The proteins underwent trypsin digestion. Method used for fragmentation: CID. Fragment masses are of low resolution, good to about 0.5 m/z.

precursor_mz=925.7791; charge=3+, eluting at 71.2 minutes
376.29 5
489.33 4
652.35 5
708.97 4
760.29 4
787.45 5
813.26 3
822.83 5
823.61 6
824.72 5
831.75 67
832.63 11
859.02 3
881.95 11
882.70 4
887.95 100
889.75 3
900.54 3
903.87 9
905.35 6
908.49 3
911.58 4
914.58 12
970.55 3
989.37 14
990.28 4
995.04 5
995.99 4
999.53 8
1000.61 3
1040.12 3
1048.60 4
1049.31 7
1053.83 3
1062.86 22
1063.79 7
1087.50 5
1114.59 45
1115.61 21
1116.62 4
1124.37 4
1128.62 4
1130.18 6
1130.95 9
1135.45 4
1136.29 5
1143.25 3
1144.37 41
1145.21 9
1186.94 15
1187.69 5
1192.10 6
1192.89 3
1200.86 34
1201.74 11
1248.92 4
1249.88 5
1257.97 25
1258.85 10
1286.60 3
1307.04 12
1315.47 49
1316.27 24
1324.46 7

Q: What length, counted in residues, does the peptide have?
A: It contains 24 residues.

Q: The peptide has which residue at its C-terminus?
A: Lysine [K].

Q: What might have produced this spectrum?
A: DSVAREELVDTFRESAGNFYINDK
Reliability: secure, 99%
Also possible: none

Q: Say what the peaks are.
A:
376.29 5 y3
489.33 4 y4
652.35 5 y5
708.97 4 ?
760.29 4 ?
787.45 5 b7
813.26 3 ?
822.83 5 ?
823.61 6 ?
824.72 5 ?
831.75 67 y14++
832.63 11 ?
859.02 3 ?
881.95 11 ?
882.70 4 ?
887.95 100 ?
889.75 3 ?
900.54 3 b8
903.87 9 b16++
905.35 6 ?
908.49 3 ?
911.58 4 ?
914.58 12 ?
970.55 3 y8
989.37 14 b18++
990.28 4 ?
995.04 5 y17++
995.99 4 ?
999.53 8 b9
1000.61 3 b9 isotope
1040.12 3 ?
1048.60 4 ?
1049.31 7 ?
1053.83 3 ?
1062.86 22 b19++
1063.79 7 ?
1087.50 5 ?
1114.59 45 b10
1115.61 21 b10 isotope
1116.62 4 ?
1124.37 4 y19++
1128.62 4 y10
1130.18 6 ?
1130.95 9 ?
1135.45 4 ?
1136.29 5 ?
1143.25 3 ?
1144.37 41 b20++
1145.21 9 ?
1186.94 15 ?
1187.69 5 ?
1192.10 6 ?
1192.89 3 ?
1200.86 34 b21++
1201.74 11 ?
1248.92 4 ?
1249.88 5 ?
1257.97 25 b22++
1258.85 10 ?
1286.60 3 ?
1307.04 12 ?
1315.47 49 b23++
1316.27 24 ?
1324.46 7 ?

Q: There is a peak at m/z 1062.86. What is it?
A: m/z 1062.86 is due to b19++, that is, the first 19 residues (DSVAREELVDTFRESAGNF), charge 2+.